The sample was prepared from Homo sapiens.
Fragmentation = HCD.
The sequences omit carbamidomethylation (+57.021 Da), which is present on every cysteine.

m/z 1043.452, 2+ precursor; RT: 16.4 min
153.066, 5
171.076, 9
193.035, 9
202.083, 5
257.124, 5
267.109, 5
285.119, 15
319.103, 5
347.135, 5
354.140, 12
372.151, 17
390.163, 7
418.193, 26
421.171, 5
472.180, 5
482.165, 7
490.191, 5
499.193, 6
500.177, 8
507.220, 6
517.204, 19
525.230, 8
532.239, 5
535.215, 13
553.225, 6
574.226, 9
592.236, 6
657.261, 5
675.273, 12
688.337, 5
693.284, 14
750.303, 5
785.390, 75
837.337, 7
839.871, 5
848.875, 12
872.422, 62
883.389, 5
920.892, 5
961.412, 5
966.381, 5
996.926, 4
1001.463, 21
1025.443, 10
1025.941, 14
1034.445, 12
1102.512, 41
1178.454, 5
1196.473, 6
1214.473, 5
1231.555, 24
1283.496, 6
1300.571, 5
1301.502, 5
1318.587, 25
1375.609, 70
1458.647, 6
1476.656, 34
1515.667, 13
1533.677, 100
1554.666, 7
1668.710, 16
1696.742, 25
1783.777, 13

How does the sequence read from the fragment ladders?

A neutral mass of 2084.889 Da follows from the precursor at m/z 1043.452 with charge 2+.

Reading from the C-terminal end, the y series starts at water plus a proton (19.018):
y ion 418.193: +399.175 = an unassigned stretch
y ion 532.239: +114.046 = N
y ion 688.337: +156.098 = R
y ion 785.390: +97.053 = P
y ion 872.422: +87.032 = S
y ion 1001.463: +129.041 = E
y ion 1102.512: +101.049 = T
y ion 1231.555: +129.043 = E
y ion 1318.587: +87.032 = S
y ion 1375.609: +57.022 = G
y ion 1476.656: +101.047 = T
y ion 1533.677: +57.021 = G
y ion 1696.742: +163.065 = Y
y ion 1783.777: +87.035 = S
Gap from the last y ion to MH+: 302.12 = an unassigned stretch

b ladder from the N-terminus, baseline proton = 1.007:
b ion 202.083: +201.076 = a gap that fits N + S (order open)
b ion 390.163: +188.080 = a gap that fits G + M, or S + T (order open)
b ion 553.225: +163.062 = Y
b ion 1214.473: +661.248 = an unassigned stretch
b ion 1301.502: +87.029 = S
b ion 1554.666: +253.164 = a gap that fits P + R (order open)
b ion 1668.710: +114.044 = N
How far from the last b ion to MH+ minus water? 399.18 = an unassigned stretch

Across the two ladders, b 202.083 to the complement of y 1783.777: 101.04 = T

Combined: [gap 201.076]TSYGTGSETESPRN[gap 399.175]. These steps give only the mass of each gap.

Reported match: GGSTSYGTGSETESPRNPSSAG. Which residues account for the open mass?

- GGS: calculated 201.075, observed 201.076
- PSSAG: calculated 399.175, observed 399.175
Calculated mass 2084.888 Da; observed 2084.889 Da.

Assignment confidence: confident, 99%
Explained peaks: y5 418.19 | y6 532.24 | y7 688.34 | y8 785.39 | y9 872.42 | y10 1001.46 | y11 1102.51 | y12 1231.56 | y13 1318.59 | y14 1375.61 | y15 1476.66 | y16 1533.68 | y17 1696.74 | y17++ 848.88 | y18 1783.78 | b3 202.08 | b5 390.16 | b6 553.23 | b13 1214.47 | b14 1301.50 | b16 1554.67 | b17 1668.71 | b18++ 883.39 | y13-H2O 1300.57 | y15-H2O 1458.65 | y16-H2O 1515.67 | y17-H2O++ 839.87 | b4-H2O 285.12 | b5-H2O 372.15 | b6-H2O 535.22 | b7-H2O 592.24 | b8-H2O 693.28 | b9-H2O 750.30 | b10-H2O 837.34 | b11-H2O 966.38 | b13-H2O 1196.47 | b14-H2O 1283.50 | b20-H2O++ 961.41 | b21-H2O++ 996.93 | a6 525.23 | precursor-H2O++ 1034.45